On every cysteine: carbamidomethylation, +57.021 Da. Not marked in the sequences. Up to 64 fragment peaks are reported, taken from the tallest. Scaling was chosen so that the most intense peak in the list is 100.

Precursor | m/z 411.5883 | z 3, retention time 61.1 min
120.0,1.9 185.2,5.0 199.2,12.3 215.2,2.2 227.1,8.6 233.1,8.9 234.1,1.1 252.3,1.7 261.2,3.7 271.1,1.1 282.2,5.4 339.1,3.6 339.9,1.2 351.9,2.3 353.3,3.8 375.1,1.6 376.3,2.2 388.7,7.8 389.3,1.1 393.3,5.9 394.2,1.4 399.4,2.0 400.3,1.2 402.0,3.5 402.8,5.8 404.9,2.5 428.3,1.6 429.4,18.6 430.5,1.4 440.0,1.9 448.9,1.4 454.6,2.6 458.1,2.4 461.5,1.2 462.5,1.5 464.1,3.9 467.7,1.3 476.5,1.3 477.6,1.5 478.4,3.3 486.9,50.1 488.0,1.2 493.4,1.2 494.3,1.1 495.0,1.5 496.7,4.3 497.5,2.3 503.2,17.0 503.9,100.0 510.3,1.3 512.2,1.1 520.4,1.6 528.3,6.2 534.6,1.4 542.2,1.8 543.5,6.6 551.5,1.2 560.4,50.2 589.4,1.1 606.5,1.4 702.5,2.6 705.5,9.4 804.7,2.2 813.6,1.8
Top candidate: ILGK[Label:13C(6)15N(2)]GEVVFPR[Label:13C(6)15N(4)] (high)
Theoretical neutral mass: 1231.7408 Da | Backbone bonds with an ion: 6 of 10 | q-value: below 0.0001 | Taxon: Staphylococcus aureus | Residues whose order the peaks leave open: G3-V7
Annotated peaks: 185.2 [y1]; 199.2 [a2]; 215.2 [y3(2+)]; 227.1 [b2]; 282.2 [y2]; 353.3 [b7(2+)]; 402.8 [b8(2+)]; 429.4 [y3]; 430.5 [y3 iso1]; 503.9 [y9(2+)]; 528.3 [y4]; 560.4 [y10(2+)]; 705.5 [b7]; 804.7 [b8]

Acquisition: Organism(s): Staphylococcus aureus subsp. aureus str. Newman. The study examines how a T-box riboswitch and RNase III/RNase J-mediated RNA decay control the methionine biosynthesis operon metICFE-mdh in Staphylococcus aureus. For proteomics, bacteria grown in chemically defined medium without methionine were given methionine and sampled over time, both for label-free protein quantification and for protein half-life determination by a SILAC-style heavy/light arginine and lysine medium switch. Proteins were proteolysed with trypsin. Fragmented by CID. Fragment m/z values are accurate only to about 0.5.